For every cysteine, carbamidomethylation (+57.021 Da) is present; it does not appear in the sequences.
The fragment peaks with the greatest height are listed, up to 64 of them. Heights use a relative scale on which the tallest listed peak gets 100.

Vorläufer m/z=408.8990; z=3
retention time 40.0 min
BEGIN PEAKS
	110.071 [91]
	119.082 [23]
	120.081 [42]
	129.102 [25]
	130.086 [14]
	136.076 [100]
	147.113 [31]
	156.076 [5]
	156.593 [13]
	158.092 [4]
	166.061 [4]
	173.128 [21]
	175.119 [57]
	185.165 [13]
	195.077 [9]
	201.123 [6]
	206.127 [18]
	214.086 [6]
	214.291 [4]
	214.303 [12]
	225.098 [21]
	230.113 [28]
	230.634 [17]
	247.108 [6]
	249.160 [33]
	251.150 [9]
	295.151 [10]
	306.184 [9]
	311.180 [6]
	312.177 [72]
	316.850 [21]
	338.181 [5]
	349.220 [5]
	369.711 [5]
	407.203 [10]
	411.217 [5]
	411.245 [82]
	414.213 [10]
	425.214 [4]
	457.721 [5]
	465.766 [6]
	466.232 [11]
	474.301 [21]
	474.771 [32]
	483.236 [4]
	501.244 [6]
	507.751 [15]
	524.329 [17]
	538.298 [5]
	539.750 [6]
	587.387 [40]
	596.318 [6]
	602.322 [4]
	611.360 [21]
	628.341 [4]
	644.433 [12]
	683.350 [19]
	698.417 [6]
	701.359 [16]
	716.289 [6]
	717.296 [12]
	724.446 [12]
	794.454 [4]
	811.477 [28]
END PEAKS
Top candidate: YLHSLSIVHR
Chance of being right: 0.99
Competing matches: none close
Modified residues: none
Chemical formula: C56H89N17O14
Monoisotopic mass: 1223.6775 Da
Species: Mus musculus
Observed mass: 1223.675 Da
Order not shown by the fragments: Y1-L2
Explained peaks: y1 = 175.12; y2 = 312.18; y2^2+ = 156.59; y3 = 411.25; y3^2+ = 206.13; y4 = 524.33; y5 = 611.36; y5^2+ = 306.18; y6 = 724.45; y7 = 811.48; y8^2+ = 474.77; y8^3+ = 316.85; b3 = 414.21; b4 = 501.24; b6 = 701.36; y1-NH3 = 158.09; y2-NH3 = 295.15; y7-NH3 = 794.45; y8-H2O^2+ = 465.77; b4-H2O = 483.24; b5-H2O = 596.32; b6-H2O = 683.35; a2 = 249.16; int. SL-CO = 173.13; int. SL = 201.12; int. HS = 225.10; int. LH = 251.15; int. LHS = 338.18; int. HSLS = 425.21; immonium H = 110.07; immonium Y = 136.08

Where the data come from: The sample under study is from Mus musculus. Protein cleavage by trypsin. These spectra were measured on Q Exactive HF.